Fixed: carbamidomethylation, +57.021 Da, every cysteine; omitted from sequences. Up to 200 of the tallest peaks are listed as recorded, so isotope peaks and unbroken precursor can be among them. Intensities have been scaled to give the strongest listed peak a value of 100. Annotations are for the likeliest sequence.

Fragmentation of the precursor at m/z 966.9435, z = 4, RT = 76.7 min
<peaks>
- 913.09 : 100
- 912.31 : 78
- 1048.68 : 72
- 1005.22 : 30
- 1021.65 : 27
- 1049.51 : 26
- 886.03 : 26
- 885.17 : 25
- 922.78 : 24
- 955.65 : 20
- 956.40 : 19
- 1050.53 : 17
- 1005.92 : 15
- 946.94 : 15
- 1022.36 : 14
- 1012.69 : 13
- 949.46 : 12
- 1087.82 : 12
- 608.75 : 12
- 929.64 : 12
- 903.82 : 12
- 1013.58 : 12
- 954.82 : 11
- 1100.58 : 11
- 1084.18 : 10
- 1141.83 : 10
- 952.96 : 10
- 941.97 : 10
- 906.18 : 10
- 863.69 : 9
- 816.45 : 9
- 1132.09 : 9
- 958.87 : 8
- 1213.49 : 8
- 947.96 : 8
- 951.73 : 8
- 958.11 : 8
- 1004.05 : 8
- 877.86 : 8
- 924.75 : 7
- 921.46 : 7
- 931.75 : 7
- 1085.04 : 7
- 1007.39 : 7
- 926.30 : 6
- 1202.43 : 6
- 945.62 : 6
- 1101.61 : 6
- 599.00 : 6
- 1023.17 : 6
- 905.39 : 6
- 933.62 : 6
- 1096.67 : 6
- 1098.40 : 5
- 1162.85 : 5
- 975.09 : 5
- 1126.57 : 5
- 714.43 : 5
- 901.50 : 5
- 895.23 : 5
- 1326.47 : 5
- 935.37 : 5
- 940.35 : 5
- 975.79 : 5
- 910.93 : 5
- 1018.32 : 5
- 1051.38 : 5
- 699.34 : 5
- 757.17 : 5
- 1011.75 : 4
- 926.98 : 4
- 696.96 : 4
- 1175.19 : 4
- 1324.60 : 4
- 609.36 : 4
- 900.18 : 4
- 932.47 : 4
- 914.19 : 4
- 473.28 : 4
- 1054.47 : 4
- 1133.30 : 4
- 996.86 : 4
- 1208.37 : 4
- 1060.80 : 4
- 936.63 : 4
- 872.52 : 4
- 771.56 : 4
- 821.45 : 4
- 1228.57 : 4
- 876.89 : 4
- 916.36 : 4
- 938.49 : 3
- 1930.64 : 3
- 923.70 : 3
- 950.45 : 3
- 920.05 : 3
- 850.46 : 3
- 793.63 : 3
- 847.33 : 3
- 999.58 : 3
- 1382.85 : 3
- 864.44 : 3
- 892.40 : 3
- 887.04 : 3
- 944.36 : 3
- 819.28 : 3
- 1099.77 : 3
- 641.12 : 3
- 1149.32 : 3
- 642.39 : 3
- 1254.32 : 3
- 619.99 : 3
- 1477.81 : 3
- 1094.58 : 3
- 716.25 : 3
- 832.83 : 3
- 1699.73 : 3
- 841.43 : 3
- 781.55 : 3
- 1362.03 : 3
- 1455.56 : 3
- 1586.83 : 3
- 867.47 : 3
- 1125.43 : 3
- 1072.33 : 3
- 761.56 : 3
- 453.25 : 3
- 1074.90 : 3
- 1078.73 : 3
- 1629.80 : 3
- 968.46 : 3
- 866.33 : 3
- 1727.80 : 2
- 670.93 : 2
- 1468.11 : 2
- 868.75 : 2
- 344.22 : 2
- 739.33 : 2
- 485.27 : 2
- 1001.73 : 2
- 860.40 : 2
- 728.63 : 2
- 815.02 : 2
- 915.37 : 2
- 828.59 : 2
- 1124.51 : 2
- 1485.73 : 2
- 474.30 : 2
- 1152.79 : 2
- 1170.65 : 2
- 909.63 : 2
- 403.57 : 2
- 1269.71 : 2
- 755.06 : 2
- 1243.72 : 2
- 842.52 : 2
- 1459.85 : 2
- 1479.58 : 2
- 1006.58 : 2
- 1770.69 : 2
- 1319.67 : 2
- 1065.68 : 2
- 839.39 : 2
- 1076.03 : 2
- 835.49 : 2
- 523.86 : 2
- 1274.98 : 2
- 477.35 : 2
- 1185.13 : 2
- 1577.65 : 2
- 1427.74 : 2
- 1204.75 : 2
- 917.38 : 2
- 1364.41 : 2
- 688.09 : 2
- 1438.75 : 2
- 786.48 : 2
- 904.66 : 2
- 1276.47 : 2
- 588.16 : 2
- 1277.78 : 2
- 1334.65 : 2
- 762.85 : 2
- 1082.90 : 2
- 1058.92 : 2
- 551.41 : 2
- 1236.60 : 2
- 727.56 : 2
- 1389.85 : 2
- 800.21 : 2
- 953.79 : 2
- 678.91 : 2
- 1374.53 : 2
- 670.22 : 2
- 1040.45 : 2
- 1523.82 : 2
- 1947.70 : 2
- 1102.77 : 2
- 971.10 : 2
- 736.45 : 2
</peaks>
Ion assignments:
714.43,y7
1243.72,y12
1485.73,y14 +IE
1629.80,y16 +SG
912.31,y18 2+ +PP
608.75,y18 3+
1005.22,y20 2+ +AN
1048.68,y21 2+ +S
1084.18,y22 2+ +A
922.78,y27 3+
344.22,b3 +DLD
473.28,b4 +E
716.25,b6 +NE
944.36,b8 +VE
1100.58,b9 +R
1455.56,b12 +PEE
1021.65,b18 2+
1012.69,b18-H2O 2+
1101.61,b9 isotope
Ranked matches:
  DLDENEVERPEEENASANPPSGIEEEAAEN(+0.98)GVAKPK, probable
Modifications: deamidation on N30; Calculated monoisotopic mass: 3863.7457 Da; Precursor mass error: -0.2 ppm; Share of listed intensity explained: 25%; Protein's organism: Mus musculus; Neutral mass: 3863.745 Da; Stretches of unproven order: D1-D3, N5-E6, V7-E8, P10-E12, E13-N14, A17-N18, S21-G22, I23-E24, E25-E29, N30-K36

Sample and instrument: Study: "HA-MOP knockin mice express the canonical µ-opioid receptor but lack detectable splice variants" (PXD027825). The sample comes from Mus musculus. Brain lysate HA immunoprecipitation, reduction/alkylation, SDS-PAGE, in-gel trypsin digestion of HA-MOP band; nanoLC (Ultimate 3000) on LTQ Orbitrap Velos with decision-tree CID/ETD, 3-4 technical replicate injections. Recorded for this sample: material: brain HA immunoprecipitate, HA-MOP gel band; genotype: HA-MOP knock-in (HA-tagged Oprm1); treatment: morphine; dose: 30 mg/kg i.p; time: 30 min; extract: anti-HA immunoprecipitation, in-gel tryptic digest. Proteolysis was carried out with trypsin. Instrument: LTQ Orbitrap Velos; fragmentation: CID. Fragment tolerance: 0.5 m/z.